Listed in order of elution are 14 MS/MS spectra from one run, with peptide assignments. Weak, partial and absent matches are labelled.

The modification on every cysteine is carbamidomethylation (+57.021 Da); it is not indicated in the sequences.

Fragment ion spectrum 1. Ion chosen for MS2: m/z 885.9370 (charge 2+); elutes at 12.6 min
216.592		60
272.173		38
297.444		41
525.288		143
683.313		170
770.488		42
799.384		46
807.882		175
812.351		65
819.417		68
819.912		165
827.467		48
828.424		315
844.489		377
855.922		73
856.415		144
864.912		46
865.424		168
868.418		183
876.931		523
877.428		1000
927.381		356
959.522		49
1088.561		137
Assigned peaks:
ion	m/z
y(2) +PR	272.17
y(6)	844.49
y(7) +D	959.52
y(8) +E	1088.56
y(14)^2	828.42
b(7)	683.31
b(8) +E	812.35
b(9) +D	927.38
y(6)-NH3	827.47
y(14)-H2O^2	819.42
y(14)-NH3^2	819.91
prec-H2O^2	876.93
prec-NH3^2	877.43
Suggested sequence: DARPAGDEDPYRRPR
Match confidence: fairly high
Bond coverage: 5 of 14 | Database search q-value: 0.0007

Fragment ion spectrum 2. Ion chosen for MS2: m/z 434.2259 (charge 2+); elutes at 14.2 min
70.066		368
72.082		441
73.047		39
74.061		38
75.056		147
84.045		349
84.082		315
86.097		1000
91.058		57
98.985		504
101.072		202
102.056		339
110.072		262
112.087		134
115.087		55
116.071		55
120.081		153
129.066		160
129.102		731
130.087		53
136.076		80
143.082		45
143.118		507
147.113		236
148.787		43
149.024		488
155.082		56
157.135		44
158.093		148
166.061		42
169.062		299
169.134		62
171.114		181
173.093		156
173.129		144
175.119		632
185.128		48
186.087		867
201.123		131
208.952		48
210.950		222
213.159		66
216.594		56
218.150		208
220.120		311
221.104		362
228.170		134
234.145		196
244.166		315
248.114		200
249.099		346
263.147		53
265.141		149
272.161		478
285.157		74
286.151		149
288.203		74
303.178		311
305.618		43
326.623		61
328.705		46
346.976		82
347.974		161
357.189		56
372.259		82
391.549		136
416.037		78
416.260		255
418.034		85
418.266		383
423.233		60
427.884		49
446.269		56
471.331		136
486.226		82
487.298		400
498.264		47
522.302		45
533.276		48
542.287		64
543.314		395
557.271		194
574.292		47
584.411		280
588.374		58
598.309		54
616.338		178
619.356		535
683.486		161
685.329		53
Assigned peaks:
ion	m/z
y(1) +R	175.12
y(3) +FT	423.23
y(4) +V	522.30
y(5) +P	619.36
b(2) +(-17.03)-QH	249.10
y(1)-NH3	158.09
a(1)	84.05
a(2)	221.10
imm. P	70.07
imm. V	72.08
imm. T	74.06
imm. Q	101.07
imm. H	110.07
imm. R-NH3	112.09
imm. F	120.08
Suggested sequence: (-17.03)-QHPVFTR
Match confidence: fairly high
Bond coverage: 4 of 6 | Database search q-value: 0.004
Probable co-eluting peptide: AEREAQEALQR/3 at m/z 434.22, with y(2) 303.18, b(3) 357.19, y(3) 416.26, y(4) 487.30, b(5) 557.27, y(5) 616.34, b(6) 685.33

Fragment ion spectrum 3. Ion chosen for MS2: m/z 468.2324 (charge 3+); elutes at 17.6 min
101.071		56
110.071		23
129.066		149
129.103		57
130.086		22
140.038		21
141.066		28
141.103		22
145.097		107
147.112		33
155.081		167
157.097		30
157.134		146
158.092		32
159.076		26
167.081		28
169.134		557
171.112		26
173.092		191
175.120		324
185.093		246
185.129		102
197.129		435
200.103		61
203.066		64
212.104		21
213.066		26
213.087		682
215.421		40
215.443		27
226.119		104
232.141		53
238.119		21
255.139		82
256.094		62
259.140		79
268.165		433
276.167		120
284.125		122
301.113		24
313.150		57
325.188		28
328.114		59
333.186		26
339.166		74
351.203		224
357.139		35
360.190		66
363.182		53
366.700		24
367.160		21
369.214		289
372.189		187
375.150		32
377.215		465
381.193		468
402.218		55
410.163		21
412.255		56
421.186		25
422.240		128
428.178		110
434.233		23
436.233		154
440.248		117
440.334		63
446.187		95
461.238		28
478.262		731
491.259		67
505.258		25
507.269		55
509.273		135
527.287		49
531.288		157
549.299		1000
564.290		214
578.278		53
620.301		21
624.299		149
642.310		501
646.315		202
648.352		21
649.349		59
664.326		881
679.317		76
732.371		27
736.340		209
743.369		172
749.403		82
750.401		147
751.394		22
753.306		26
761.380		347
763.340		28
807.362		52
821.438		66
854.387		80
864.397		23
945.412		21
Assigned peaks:
ion	m/z
y(1) +K	147.11
y(8)	761.38
y(8)^2	381.19
b(2) +AL	185.13
b(6)	527.29
b(7) +D	642.31
y(1)-H2O	129.10
y(1)-NH3	130.09
y(8)-H2O^2	372.19
b(6)-H2O	509.27
b(7)-H2O	624.30
a(2)	157.13
Suggested sequence: ALAGDVDTSTGPGNK
Match confidence: medium

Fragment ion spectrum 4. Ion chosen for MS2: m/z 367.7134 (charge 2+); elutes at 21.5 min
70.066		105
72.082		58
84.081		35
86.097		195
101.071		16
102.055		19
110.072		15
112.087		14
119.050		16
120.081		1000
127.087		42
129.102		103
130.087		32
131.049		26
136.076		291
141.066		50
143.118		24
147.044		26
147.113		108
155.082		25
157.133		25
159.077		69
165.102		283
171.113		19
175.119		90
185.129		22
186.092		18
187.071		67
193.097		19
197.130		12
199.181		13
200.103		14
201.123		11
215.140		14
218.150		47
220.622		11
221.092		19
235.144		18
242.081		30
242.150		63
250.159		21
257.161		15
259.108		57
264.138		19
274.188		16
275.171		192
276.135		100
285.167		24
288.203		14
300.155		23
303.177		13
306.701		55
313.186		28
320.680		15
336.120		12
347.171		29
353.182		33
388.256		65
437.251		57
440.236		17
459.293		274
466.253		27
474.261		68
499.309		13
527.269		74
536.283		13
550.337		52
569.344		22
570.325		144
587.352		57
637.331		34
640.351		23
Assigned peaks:
ion	m/z
y(1) +K	147.11
y(2) +A	218.15
y(3) +G	275.17
y(4) +I	388.26
y(5) +A	459.29
y(6) +Q	587.35
b(2) +FQ	276.14
b(3) +A	347.17
y(1)-H2O	129.10
y(1)-NH3	130.09
y(2)-NH3	201.12
y(3)-H2O	257.16
y(6)-NH3	570.33
b(2)-NH3	259.11
int(IG-CO)	143.12
int(AI-CO)	157.13
int(IG)	171.11
int(AI)	185.13
int(QA)	200.10
int(AIG)	242.15
int(QAI)	313.19
imm. K-NH3	84.08
imm. L/I	86.10
imm. Q	101.07
imm. F	120.08
Suggested sequence: FQAIGAK
Match confidence: high
Bond coverage: 6 of 6 | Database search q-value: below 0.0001

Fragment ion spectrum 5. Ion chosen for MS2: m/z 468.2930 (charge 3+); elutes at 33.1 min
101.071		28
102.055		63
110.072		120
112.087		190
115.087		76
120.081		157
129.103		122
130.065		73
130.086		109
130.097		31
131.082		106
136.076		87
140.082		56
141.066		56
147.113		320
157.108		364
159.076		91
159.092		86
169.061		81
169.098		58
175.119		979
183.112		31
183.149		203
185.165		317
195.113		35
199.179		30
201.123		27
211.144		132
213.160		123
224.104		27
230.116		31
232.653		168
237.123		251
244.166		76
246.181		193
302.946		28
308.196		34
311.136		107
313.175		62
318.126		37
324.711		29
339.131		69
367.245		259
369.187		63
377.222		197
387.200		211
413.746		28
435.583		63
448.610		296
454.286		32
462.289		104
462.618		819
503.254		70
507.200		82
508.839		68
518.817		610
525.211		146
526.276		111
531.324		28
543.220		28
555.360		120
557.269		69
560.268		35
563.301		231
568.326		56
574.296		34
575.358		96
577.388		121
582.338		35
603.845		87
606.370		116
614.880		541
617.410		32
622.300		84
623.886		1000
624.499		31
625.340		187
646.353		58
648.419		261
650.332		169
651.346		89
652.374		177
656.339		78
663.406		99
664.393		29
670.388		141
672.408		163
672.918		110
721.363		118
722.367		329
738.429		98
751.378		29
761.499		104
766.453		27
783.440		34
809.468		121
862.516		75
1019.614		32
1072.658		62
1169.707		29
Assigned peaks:
ion	m/z
y(1) +R	175.12
y(3) +PD	387.20
y(7)^2	413.75
y(9)^2 +PI	518.82
y(10)^2 +L	575.36
y(11)^2 +P	623.89
b(3) +RPL	367.25
b(4)^2 +P	232.65
b(5) +I	577.39
b(6) +A	648.42
b(6)^2	324.71
b(7) +L	761.50
b(9)^2 +VR	508.84
b(11)^2 +PD	614.88
y(1)-H2O	157.11
y(3)-H2O	369.19
y(4)-NH3	526.28
y(5)-NH3	625.34
y(5)-NH3^2	313.18
y(6)-NH3	738.43
y(7)-NH3	809.47
b(11)-NH3^2	606.37
prec-H2O^3	462.29
prec-NH3^3	462.62
int(PL-CO)	183.15
int(LV-CO)	185.17
int(PL)	211.14
int(LV)	213.16
int(PLP)	308.20
imm. R-NH3	112.09
Suggested sequence: RPLPIALVRPDR
Match confidence: high
Bond coverage: 9 of 11 | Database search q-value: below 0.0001
Probable co-eluting peptide: EGTSWMVK/2 at m/z 469.23, with y(1) 147.11, y(2) 246.18, y(3) 377.22, y(4) 563.30, y(5) 650.33, y(6) 751.38

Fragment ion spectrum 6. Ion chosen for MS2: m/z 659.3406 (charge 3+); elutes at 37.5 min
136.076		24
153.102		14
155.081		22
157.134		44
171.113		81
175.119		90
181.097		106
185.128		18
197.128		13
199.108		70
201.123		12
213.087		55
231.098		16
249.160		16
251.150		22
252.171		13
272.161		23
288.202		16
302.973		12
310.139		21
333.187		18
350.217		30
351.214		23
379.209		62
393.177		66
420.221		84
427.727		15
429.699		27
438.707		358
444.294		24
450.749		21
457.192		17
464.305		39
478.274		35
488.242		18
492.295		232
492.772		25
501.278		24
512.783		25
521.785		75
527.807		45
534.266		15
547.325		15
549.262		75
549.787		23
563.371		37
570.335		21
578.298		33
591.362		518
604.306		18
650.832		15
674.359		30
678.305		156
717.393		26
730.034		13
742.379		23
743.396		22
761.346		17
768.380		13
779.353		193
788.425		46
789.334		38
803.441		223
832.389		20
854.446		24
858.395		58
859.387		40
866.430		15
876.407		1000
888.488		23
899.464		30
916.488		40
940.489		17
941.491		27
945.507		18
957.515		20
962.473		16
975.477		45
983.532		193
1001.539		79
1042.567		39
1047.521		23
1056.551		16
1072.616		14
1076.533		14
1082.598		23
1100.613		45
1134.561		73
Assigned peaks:
ion	m/z
y(1) +R	175.12
y(3) +GT	333.19
y(4) +S	420.22
y(5) +E	549.26
y(6) +E	678.31
y(7) +T	779.35
y(8) +P	876.41
y(8)^2	438.71
y(9) +V	975.48
y(9)^2	488.24
b(4)	379.21
b(5) +L	492.30
b(6) +V	591.36
b(8) +PD	803.44
b(9)^2 +P	450.75
b(10) +T	1001.54
b(10)^2	501.28
b(11) +V	1100.61
y(7)-H2O	761.35
y(8)-H2O	858.40
y(8)-NH3	859.39
y(8)-H2O^2	429.70
b(10)-H2O	983.53
b(11)-H2O	1082.60
a(4)	351.21
a(11)	1072.62
int(AV)	171.11
int(PT-H2O)	181.10
int(VP)	197.13
int(PT)	199.11
int(TV)	201.12
int(PD)	213.09
int(TE)	231.10
int(HL)	251.15
int(PDP)	310.14
int(VHL)	350.22
int(PTEE)	457.19
Suggested sequence: AAVHLVPDPTVPTEESGTR
Match confidence: high
Bond coverage: 13 of 18 | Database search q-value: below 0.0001
Probable co-eluting peptide: AISMQQTDGLVR/2 at m/z 659.84, with b(2) 185.13, b(3) 272.16, y(4) 444.29, y(7) 788.43, y(8) 916.49, y(9) 1047.52, y(10) 1134.56

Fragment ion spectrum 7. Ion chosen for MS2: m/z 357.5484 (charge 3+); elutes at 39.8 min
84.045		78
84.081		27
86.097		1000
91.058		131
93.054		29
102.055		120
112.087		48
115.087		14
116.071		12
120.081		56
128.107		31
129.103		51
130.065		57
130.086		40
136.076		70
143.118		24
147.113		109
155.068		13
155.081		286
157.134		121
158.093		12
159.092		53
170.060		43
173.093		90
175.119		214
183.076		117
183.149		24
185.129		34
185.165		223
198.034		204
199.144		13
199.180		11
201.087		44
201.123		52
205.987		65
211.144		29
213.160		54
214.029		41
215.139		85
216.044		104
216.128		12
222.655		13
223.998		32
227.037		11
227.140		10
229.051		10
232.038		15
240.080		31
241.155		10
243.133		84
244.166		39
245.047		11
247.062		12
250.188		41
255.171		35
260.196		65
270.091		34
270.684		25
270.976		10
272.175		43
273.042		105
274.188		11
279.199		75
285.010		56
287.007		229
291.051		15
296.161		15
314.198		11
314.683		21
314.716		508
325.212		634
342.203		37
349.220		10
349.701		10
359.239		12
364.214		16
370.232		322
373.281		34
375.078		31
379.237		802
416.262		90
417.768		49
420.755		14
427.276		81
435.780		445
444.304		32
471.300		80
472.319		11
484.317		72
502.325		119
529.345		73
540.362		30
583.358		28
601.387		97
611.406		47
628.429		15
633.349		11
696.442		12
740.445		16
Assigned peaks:
ion	m/z
y(1) +R	175.12
y(3) +LR	444.30
y(3)^2	222.66
y(4)^2 +L	279.20
y(5) +A	628.43
y(5)^2	314.72
y(6)^2 +E	379.24
y(7)^2 +L	435.78
y(8)^2 +A	471.30
b(2) +EA	201.09
y(1)-NH3	158.09
y(3)-NH3	427.28
y(4)-NH3	540.36
y(4)-NH3^2	270.68
y(6)-NH3	740.45
y(6)-H2O^2	370.23
b(2)-H2O	183.08
b(3)-H2O	296.16
a(1)	102.06
a(2)	173.09
int(AL-CO)	157.13
int(AL)	185.13
int(LE-CO)	215.14
int(LE)	243.13
imm. E-H2O	84.05
imm. L/I	86.10
imm. R-NH3	112.09
Suggested sequence: EALEALLRR
Match confidence: high
Bond coverage: 7 of 8 | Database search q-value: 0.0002

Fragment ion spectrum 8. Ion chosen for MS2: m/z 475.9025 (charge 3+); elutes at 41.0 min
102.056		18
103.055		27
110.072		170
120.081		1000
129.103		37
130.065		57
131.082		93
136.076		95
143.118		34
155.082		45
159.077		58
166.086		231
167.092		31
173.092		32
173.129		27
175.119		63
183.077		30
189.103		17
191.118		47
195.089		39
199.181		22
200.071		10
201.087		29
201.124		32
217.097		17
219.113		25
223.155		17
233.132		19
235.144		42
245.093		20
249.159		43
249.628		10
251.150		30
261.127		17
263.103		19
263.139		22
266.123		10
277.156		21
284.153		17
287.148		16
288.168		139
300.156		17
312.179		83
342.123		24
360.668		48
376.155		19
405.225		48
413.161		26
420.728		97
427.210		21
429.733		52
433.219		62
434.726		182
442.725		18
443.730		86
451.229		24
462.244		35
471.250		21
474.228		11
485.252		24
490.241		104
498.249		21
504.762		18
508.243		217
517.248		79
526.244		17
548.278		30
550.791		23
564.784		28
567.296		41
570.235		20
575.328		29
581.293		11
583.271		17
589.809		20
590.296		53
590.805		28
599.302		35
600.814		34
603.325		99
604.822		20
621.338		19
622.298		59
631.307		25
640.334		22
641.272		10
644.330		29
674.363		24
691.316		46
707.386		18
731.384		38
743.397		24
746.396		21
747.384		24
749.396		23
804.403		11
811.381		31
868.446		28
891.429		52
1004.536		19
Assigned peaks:
ion	m/z
y(1) +F	166.09
b(2) +EA	201.09
b(4) +LH	451.23
b(6) +GL	621.34
b(8) +AG	749.40
b(9)^2 +H	443.73
b(10)^2 +M(+15.99)	517.25
y(2)-NH3	263.10
b(2)-H2O	183.08
b(4)-H2O	433.22
b(5)-H2O	490.24
b(6)-H2O	603.33
b(7)-H2O	674.36
b(8)-H2O	731.38
b(9)-H2O	868.45
b(9)-H2O^2	434.73
b(11)-H2O^2	564.78
b(12)-NH3^2	622.30
a(1)	102.06
a(2)	173.09
int(HG-CO)	167.09
int(HG)	195.09
int(LH-CO)	223.16
int(M(+15.99)I-CO)	233.13
int(LH)	251.15
int(M(+15.99)I)	261.13
int(AGH)	266.12
int(GHM(+15.99))	342.12
int(AGHM(+15.99))	413.16
imm. H	110.07
imm. F	120.08
Suggested sequence: EALHGLAGHM(+15.99)INF
Match confidence: high
Bond coverage: 7 of 12 | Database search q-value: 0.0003

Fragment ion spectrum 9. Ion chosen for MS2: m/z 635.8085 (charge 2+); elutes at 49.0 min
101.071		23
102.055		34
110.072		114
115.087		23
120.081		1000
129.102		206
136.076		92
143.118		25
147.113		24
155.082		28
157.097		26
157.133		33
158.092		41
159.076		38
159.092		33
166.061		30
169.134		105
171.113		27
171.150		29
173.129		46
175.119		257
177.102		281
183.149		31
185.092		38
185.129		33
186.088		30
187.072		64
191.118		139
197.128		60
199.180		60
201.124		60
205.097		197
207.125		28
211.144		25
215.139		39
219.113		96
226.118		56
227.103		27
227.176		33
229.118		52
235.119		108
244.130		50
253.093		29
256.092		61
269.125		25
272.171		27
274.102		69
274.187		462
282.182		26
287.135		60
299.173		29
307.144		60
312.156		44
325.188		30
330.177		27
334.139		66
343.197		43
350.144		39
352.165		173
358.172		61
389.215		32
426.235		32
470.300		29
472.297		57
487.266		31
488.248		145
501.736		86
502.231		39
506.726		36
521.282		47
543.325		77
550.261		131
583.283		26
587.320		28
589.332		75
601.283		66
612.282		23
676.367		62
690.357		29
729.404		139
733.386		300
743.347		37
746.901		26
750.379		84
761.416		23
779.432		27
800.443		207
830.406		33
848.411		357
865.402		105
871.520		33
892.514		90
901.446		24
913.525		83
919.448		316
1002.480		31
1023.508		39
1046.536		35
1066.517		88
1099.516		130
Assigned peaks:
ion	m/z
y(1) +R	175.12
y(2) +V	274.19
y(3) +D	389.22
y(5) +SL	589.33
y(6) +S	676.37
y(7) +G	733.39
y(8) +D	848.41
y(9) +A	919.45
y(10) +F	1066.52
b(2) +GF	205.10
b(3) +F	352.17
y(1)-NH3	158.09
y(8)-H2O	830.41
y(9)-H2O	901.45
a(2)	177.10
int(AD-CO)	159.08
int(SL-CO)	173.13
int(AD)	187.07
int(FA-CO)	191.12
int(SL)	201.12
int(FA)	219.11
int(LD)	229.12
int(FAD)	334.14
imm. F	120.08
Suggested sequence: GFFADGSSLDVR
Match confidence: high
Bond coverage: 9 of 11 | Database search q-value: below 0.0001

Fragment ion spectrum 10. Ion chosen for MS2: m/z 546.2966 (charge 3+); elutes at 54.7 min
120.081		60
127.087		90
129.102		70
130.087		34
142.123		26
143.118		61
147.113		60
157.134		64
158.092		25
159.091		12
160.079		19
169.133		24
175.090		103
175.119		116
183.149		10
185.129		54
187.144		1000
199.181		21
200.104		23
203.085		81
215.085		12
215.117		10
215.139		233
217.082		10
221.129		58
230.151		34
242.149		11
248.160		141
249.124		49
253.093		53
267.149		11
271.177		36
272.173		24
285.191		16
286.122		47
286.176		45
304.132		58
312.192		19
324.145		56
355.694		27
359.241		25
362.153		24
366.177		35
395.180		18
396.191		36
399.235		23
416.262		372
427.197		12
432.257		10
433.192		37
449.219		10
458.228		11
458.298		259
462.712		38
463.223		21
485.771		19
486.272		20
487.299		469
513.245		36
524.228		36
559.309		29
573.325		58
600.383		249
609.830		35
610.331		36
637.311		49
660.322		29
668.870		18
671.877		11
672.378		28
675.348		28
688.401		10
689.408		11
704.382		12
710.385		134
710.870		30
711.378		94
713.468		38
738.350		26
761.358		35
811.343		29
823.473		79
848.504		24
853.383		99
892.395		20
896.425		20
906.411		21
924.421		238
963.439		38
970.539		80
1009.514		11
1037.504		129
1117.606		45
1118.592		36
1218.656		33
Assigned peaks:
ion	m/z
y(1) +R	175.12
y(3) +AL	359.24
y(4) +G	416.26
y(5) +A	487.30
y(6) +L	600.38
y(7) +L	713.47
b(2) +WH	324.15
b(3) +A	395.18
b(4) +E	524.23
b(5) +I	637.31
b(6) +T	738.35
b(7) +D	853.38
b(7)^2	427.20
b(8) +A	924.42
b(8)^2	462.71
b(9) +L	1037.50
b(13)^2	675.35
y(1)-NH3	158.09
y(2)-NH3	271.18
y(4)-NH3	399.24
b(8)-H2O	906.41
a(8)	896.43
a(9)	1009.51
int(AGA)	200.10
int(LAG)	242.15
imm. W	159.09
Suggested sequence: WHAEITDALLAGALR
Match confidence: high
Bond coverage: 13 of 14 | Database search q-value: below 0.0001
Probable co-eluting peptide: TLAMTFFIHDPITK/3 at m/z 545.63, with y(1) 147.11, b(2) 215.14, y(2) 248.16, b(3) 286.18, y(4) 458.30, y(5) 573.33, y(6) 710.39, y(8) 970.54, y(9) 1117.61, y(10) 1218.66

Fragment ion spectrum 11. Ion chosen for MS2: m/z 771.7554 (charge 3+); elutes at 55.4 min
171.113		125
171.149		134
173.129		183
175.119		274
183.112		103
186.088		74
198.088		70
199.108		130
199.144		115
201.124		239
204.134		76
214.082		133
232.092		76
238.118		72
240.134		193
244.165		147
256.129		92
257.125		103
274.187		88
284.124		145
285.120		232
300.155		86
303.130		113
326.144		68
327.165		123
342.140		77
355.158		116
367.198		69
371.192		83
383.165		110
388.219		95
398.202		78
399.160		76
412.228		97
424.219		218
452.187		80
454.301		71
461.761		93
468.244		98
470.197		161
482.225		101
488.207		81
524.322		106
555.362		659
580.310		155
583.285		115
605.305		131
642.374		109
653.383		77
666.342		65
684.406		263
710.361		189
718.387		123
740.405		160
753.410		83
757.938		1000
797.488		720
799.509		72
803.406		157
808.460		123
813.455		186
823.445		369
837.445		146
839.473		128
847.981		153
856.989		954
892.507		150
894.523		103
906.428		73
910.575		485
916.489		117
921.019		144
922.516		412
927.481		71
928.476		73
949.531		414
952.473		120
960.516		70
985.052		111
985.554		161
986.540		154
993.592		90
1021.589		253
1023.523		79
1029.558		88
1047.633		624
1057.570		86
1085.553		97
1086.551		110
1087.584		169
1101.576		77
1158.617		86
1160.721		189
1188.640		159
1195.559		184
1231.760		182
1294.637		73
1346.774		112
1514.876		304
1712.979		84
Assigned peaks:
ion	m/z
y(1) +R	175.12
y(2) +V	274.19
y(5) +PAI	555.36
y(6) +E	684.41
y(7) +L	797.49
y(8) +I	910.58
y(9) +H	1047.63
y(9)^2	524.32
y(10) +L	1160.72
y(11) +A	1231.76
y(12) +D	1346.77
y(14) +PA	1514.88
y(14)^2	757.94
y(15)^2 +T	808.46
y(16) +P	1712.98
y(16)^2	856.99
y(17)^2 +A	892.51
y(18)^2 +G	921.02
y(19)^2 +G	949.53
y(20)^2 +A	985.05
b(2) +LS	201.12
b(20)^2	928.48
y(16)-H2O^2	847.98
b(2)-H2O	183.11
b(3)-H2O	240.13
b(4)-H2O	327.17
b(5)-H2O	398.20
b(8)-H2O	583.29
a(2)	173.13
int(PT-CO)	171.11
int(AGG)	186.09
int(PT)	199.11
int(SGS-H2O)	214.08
int(SGS)	232.09
int(AGGA)	257.13
int(PAD)	284.12
int(DAL)	300.16
int(SGSA)	303.13
int(APTP)	367.20
int(ADAL)	371.19
int(PADAL)	468.24
int(PTPAD)	482.23
int(PADALH)	605.31
y(20)^2 13C	985.55
Suggested sequence: LSGSAGGAPTPADALHILEPAIVR
Match confidence: high
Bond coverage: 19 of 23 | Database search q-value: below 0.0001

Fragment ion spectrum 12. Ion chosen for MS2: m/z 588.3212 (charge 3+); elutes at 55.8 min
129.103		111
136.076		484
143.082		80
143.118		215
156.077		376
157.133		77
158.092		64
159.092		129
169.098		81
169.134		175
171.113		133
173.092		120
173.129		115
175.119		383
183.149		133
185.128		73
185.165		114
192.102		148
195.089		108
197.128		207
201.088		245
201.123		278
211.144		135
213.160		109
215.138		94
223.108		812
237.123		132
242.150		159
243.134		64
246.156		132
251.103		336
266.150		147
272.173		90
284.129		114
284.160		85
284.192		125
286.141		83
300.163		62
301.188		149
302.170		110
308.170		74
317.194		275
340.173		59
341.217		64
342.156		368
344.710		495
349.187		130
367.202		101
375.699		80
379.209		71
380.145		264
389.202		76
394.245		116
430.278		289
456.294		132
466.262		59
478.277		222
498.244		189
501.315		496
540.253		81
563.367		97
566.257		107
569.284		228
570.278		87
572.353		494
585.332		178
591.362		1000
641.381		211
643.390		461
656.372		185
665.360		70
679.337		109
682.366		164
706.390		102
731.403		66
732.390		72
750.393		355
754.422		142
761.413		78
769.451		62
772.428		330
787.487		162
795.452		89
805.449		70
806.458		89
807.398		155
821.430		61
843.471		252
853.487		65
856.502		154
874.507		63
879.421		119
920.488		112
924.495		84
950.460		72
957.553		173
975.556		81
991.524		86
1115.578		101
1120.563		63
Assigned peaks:
ion	m/z
y(1) +R	175.12
y(2) +A	246.16
y(3) +A	317.19
y(4) +L	430.28
y(5) +A	501.32
y(6) +A	572.35
y(7) +A	643.39
y(8) +E	772.43
y(9) +A	843.47
y(17)^2	761.41
b(3) +AGL	242.15
b(8)	679.34
b(10) +AG	807.40
b(11) +L	920.49
b(12) +A	991.52
b(13) +E	1120.56
y(1)-NH3	158.09
y(3)-NH3	300.16
y(8)-H2O	754.42
Suggested sequence: AGLPADGPAGLAEAAALAAR
Match confidence: high
Bond coverage: 12 of 19 | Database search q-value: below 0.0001

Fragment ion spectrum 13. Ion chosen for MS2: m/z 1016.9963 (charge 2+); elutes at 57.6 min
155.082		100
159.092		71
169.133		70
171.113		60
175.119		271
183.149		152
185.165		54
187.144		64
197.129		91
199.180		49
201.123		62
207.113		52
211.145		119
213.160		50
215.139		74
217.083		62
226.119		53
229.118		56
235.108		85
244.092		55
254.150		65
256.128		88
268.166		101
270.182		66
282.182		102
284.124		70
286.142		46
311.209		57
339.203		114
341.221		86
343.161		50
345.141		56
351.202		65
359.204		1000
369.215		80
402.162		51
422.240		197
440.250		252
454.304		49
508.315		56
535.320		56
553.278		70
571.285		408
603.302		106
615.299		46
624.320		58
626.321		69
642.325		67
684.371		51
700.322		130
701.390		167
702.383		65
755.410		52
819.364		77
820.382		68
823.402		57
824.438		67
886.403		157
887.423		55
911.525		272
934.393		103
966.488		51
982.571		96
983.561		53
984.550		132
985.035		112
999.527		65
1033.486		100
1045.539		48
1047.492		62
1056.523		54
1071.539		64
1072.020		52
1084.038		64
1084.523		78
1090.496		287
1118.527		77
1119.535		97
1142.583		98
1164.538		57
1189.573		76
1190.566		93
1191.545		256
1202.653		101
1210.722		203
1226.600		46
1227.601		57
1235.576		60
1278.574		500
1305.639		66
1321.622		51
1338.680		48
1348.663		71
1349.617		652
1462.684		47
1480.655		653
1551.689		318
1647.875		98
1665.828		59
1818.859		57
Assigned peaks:
ion	m/z
y(1) +R	175.12
y(3) +PS	359.20
y(5) +PD	571.29
y(6) +E	700.32
y(7) +W	886.40
y(8) +F	1033.49
y(9) +G	1090.50
y(10) +T	1191.55
y(11) +S	1278.57
y(12) +A	1349.62
y(13) +M	1480.66
y(14) +A	1551.69
y(17) +GPL	1818.86
b(2) +IT	215.14
b(4) +GP	369.22
b(7) +LAM	684.37
b(8) +A	755.41
b(14)	1462.68
y(5)-H2O	553.28
b(2)-H2O	197.13
b(3)-H2O	254.15
b(4)-H2O	351.20
b(6)-H2O	535.32
b(9)-H2O	824.44
a(2)	187.14
a(4)	341.22
int(GP)	155.08
int(PL-CO)	183.15
int(PL)	211.15
int(TGP)	256.13
int(GPL)	268.17
int(PLA)	282.18
int(GPLA)	339.20
imm. W	159.09
Suggested sequence: ITGPLAMASTGFWEPDPSR
Match confidence: high
Bond coverage: 14 of 18 | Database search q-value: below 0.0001

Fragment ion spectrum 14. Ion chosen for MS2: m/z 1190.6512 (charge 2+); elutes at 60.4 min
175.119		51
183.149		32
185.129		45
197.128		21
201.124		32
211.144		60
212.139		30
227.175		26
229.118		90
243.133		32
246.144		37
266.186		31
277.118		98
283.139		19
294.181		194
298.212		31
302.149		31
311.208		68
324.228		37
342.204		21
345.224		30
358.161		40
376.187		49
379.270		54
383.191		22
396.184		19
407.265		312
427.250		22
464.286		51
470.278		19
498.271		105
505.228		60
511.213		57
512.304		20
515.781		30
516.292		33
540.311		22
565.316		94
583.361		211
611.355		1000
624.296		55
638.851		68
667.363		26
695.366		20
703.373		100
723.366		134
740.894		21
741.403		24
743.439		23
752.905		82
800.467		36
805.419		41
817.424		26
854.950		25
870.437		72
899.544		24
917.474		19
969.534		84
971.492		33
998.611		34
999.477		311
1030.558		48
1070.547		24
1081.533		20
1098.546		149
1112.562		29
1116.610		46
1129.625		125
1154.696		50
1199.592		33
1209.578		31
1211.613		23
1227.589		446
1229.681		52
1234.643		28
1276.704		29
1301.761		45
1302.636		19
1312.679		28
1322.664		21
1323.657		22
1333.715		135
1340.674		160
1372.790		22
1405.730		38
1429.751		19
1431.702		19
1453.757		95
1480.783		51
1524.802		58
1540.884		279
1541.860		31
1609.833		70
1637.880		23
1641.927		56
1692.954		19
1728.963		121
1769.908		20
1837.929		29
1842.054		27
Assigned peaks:
ion	m/z
y(2) +IN	246.14
b(3) +GFP	302.15
b(5) +PV	498.27
b(6) +I	611.36
b(12)	1234.64
b(13) +V	1333.72
b(14) +F	1480.78
b(15) +E	1609.83
b(17) +VE	1837.93
y(2)-NH3	229.12
a(5)	470.28
a(6)	583.36
int(PPV)	294.18
int(LLA)	298.21
int(VEL)	342.20
int(EVE)	358.16
int(VFE)	376.19
int(PPVI)	407.27
int(FEVE)	505.23
int(PPNSD)	511.21
int(PPNSDL)	624.30
Suggested sequence: GFPPVIPPNSDLVFEVELLAIN
Match confidence: fairly high
Bond coverage: 9 of 21 | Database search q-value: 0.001

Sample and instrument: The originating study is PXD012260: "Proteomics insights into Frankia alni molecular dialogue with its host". The analysed material came from Frankia alni ACN14a. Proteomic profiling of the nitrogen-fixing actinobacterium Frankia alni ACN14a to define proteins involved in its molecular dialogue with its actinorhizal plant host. Conditions of this sample: strain: ACN14a. The peptides result from digestion with trypsin. MS/MS acquired on Q Exactive.